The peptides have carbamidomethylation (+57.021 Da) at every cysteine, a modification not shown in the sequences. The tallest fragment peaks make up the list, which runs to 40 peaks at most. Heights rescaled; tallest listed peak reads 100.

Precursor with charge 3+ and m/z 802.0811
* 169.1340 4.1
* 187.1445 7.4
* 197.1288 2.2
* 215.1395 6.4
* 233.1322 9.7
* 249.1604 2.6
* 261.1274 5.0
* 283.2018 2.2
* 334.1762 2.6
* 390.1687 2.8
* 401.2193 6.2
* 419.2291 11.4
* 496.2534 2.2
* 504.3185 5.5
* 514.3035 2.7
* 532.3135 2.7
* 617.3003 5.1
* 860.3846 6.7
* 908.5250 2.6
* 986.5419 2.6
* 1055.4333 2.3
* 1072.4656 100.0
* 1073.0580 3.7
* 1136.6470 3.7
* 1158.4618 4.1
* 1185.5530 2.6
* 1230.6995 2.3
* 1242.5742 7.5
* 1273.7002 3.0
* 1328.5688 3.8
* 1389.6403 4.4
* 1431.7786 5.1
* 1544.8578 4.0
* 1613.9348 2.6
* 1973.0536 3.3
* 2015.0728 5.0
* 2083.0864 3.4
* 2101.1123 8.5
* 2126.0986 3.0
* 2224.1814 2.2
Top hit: M(+15.99)LEDQNLISAHGK(+43.01)TIVVYGTR
Probability correct: 40%
Peak assignments: 197.13 (b2-CH4SO) | 233.13 (a2) | 261.13 (b2) | 390.17 (b3) | 496.25 (y4) | 860.38 (b7) | 908.53 (y8) | 1136.65 (y10) | 1273.70 (y11) | 1431.78 (y13) | 1544.86 (y14) | 2015.07 (y18) | 2126.10 (y19-H2O)

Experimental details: The sample was prepared from Enterobacter cloacae. The protein sample was treated with trypsin for digestion. What were the spectra measured on? Q Exactive Plus. Fragment peaks have been charge-reduced to 1+ wherever their charge could be determined.